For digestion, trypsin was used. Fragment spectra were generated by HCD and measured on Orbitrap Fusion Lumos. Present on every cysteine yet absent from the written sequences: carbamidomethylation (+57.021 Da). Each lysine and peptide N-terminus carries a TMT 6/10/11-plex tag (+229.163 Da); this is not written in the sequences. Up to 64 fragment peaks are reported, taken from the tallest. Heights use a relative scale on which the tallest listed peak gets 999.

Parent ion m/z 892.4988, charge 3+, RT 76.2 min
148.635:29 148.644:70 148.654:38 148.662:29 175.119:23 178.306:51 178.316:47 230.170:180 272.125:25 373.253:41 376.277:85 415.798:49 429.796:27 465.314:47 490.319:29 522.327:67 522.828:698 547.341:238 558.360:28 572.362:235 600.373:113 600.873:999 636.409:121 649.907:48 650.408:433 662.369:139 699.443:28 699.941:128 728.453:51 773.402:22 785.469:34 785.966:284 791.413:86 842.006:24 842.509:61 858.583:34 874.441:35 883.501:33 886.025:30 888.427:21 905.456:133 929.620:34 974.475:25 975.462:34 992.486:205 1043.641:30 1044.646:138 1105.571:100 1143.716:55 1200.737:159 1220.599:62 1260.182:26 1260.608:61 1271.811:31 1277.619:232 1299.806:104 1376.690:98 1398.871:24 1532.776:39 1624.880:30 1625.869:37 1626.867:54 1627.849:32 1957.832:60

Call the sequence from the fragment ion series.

The precursor m/z of 892.4988 at charge 3+ translates to a neutral mass of 2674.475 Da.

y ladder, read from the C-terminal end, beginning with water plus a proton (19.018):
y1 376.277: +357.259 = K(+229.16)
y2 490.319: +114.042 = N
y3 547.341: +57.022 = G
y4 662.369: +115.028 = D
y5 791.413: +129.044 = E
y6 905.456: +114.043 = N
y7 992.486: +87.030 = S
y8 1105.571: +113.085 = L/I
y9 1220.599: +115.028 = D
y10 1277.619: +57.020 = G
y11 1376.690: +99.071 = V
y? 1532.776: +156.086 = a gap that fits R, or G + V (order open)
From the final y ion to the full peptide (MH+): 1142.71 = a gap of unknown composition

b ladder, starting at 1.007 for a proton, read from the N-terminus:
b? 858.583: +857.576 = a gap of unknown composition
b? 929.620: +71.037 = A
b? 1044.646: +115.026 = D
b? 1143.716: +99.070 = V
b? 1200.737: +57.021 = G
b? 1299.806: +99.069 = V
b? 1398.871: +99.065 = V

Partial sequence: [857.576 Da]ADVGVVGDLSNEDGNK. Mass does not tell L from I, so L stands for either.

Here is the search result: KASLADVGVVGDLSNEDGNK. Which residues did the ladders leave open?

857.576 = [+229.1629]-K[+229.1629]ASL (calculated 857.574)
The whole peptide comes to 2674.475 Da, against 2674.475 measured.

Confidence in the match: high
Annotated peaks: tag ion at 230.170; int. DVG at 272.125; b(3)^2 at 373.253; y(1) at 376.277; b(4)^2 at 429.796; b(5)^2 at 465.314; y(2) at 490.319; b(6)^2 at 522.828; y(3) at 547.341; b(7)^2 at 572.362; b(8)^2 at 600.873; b(9)^2 at 650.408; y(4) at 662.369; b(10)^2 at 699.941; b(11)^2 at 728.453; y(5)-H2O at 773.402; b(12)^2 at 785.966; y(5) at 791.413; b(13)^2 at 842.509; b(4) at 858.583; b(14)^2 at 886.025; y(6)-NH3 at 888.427; y(6) at 905.456; b(5) at 929.620; y(7)-H2O at 974.475; y(7)-NH3 at 975.462; y(7) at 992.486; b(6) at 1044.646; y(8) at 1105.571; b(7) at 1143.716; b(8) at 1200.737; y(9) at 1220.599; a(9) at 1271.811; y(10) at 1277.619; b(9) at 1299.806; y(11) at 1376.690; b(10) at 1398.871; y(13) at 1532.776